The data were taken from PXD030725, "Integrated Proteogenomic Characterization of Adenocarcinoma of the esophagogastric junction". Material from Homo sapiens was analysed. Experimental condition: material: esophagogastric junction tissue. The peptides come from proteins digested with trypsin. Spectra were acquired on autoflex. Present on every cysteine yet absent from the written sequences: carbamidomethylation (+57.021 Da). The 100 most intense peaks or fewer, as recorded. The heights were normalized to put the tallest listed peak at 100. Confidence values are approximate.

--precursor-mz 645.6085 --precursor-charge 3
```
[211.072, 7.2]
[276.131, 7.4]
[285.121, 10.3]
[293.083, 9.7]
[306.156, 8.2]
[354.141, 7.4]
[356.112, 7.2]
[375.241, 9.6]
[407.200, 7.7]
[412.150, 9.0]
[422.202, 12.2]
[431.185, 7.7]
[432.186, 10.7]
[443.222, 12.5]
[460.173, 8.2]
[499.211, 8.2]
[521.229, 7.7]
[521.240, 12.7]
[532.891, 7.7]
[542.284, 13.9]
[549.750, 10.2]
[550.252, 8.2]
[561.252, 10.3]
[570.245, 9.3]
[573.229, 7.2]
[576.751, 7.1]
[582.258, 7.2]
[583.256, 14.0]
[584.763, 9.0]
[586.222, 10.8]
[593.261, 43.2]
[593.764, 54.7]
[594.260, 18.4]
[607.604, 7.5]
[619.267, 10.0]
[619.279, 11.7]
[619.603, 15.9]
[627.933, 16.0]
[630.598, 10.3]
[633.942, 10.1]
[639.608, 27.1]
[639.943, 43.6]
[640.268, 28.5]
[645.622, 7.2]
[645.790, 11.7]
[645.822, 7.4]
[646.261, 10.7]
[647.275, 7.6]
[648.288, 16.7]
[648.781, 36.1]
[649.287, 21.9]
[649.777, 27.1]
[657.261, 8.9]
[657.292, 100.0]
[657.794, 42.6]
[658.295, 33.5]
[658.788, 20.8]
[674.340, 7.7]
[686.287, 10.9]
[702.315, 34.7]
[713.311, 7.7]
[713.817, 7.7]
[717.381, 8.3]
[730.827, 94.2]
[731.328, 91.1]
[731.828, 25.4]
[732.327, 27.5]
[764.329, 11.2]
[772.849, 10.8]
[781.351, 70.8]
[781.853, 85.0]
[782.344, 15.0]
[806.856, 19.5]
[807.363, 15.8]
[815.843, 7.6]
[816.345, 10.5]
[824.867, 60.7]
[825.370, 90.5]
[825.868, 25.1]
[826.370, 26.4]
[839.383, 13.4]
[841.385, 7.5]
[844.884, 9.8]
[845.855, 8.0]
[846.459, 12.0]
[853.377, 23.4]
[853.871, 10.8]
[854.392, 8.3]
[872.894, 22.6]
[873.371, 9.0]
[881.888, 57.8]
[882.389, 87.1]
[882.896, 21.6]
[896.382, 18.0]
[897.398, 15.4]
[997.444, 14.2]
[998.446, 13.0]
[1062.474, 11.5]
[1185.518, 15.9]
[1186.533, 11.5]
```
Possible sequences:
1. GDGGSTFQSTTGHCVHMR	0.99
Elemental formula: C77H119N27O28S2 | Matched intensity: 68% | Protein's organism: Homo sapiens | Neutral mass: 1933.804 Da | Residues whose order the peaks leave open: G1-D2, T11-G12, M17-R18
Identified fragments: 276.131 (int FQ) | 306.156 (y2) | 443.222 (y3) | 542.284 (y4) | 549.750 (y9²⁺) | 550.252 (y9²⁺+i) | 593.261 (y10²⁺) | 593.764 (y10²⁺+i) | 639.608 (precursor-H2O³⁺) | 639.943 (precursor-NH3³⁺) | 648.288 (y11-H2O²⁺) | 648.781 (y11-NH3²⁺) | 649.287 (y11-NH3²⁺+i) | 657.292 (y11²⁺) | 657.794 (y11²⁺+i) | 658.295 (y11²⁺+2i) | 702.315 (y5) | 730.827 (y12²⁺) | 731.328 (y12²⁺+i) | 731.828 (y12²⁺+2i) | 732.327 (y12²⁺+3i) | 781.351 (y13²⁺) | 781.853 (y13²⁺+i) | 816.345 (y14-NH3²⁺) | 824.867 (y14²⁺) | 825.370 (y14²⁺+i) | 825.868 (y14²⁺+2i) | 826.370 (y14²⁺+3i) | 839.383 (y6) | 853.377 (y15²⁺) | 853.871 (y15²⁺+i) | 872.894 (y16-H2O²⁺) | 873.371 (y16-NH3²⁺) | 881.888 (y16²⁺) | 882.389 (y16²⁺+i) | 882.896 (y16²⁺+2i) | 997.444 (y8) | 998.446 (y8+i) | 1185.518 (y10)